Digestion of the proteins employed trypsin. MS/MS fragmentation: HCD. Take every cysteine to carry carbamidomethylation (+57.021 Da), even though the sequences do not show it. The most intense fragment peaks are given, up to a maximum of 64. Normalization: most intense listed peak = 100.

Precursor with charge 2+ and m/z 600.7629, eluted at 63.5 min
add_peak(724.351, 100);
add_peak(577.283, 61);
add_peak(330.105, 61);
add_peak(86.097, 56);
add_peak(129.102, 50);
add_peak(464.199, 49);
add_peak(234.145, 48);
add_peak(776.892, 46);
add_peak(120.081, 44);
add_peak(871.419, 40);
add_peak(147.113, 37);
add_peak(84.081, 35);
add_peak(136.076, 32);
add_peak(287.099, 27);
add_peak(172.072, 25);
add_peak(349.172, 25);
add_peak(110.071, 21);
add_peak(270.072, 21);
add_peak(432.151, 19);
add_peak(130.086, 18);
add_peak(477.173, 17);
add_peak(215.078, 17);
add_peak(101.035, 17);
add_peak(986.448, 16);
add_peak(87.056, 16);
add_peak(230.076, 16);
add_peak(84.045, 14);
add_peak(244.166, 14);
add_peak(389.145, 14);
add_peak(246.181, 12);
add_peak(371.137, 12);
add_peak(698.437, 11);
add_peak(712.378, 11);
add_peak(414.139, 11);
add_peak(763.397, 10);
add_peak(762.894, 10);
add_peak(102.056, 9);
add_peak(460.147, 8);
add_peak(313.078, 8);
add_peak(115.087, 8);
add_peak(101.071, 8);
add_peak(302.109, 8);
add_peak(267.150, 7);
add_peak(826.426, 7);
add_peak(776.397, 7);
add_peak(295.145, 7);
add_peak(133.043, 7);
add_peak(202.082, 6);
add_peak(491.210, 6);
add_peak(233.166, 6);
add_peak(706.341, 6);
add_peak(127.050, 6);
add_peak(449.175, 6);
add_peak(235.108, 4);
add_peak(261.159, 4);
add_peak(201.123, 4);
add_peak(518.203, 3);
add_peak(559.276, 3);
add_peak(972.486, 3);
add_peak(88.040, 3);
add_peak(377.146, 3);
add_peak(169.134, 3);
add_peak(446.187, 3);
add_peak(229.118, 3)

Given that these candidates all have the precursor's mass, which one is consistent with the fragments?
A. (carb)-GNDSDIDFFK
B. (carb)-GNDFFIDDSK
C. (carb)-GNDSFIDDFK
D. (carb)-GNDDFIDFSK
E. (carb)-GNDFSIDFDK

Answer: B
b and y ions with a match: 6 for A, 12 for B, 6 for C, 7 for D and 8 for E.

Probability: 0.99
Interpreted peaks:
y6 724.351
y5 577.283
b3 330.105
imm L/I 86.097
y1-H2O 129.102
y4 464.199
y2 234.145
imm F 120.081
y7 871.419
y1 147.113
imm K-NH3 84.081
y3 349.172
y1-NH3 130.086
b4 477.173
b2 215.078
b1 101.035
y8 986.448
imm N 87.056
internal-ND 230.076
b4-NH3 460.147
b3-NH3 313.078
a3 302.109
internal-FF-CO 267.150
internal-FF 295.145
internal-ND-CO 202.082
internal-FI-CO 233.166
y6-H2O 706.341
a4 449.175
internal-FI 261.159
internal-ID-CO 201.123
y5-H2O 559.276
imm D 88.040
internal-NDF 377.146
y4-H2O 446.187
internal-ID 229.118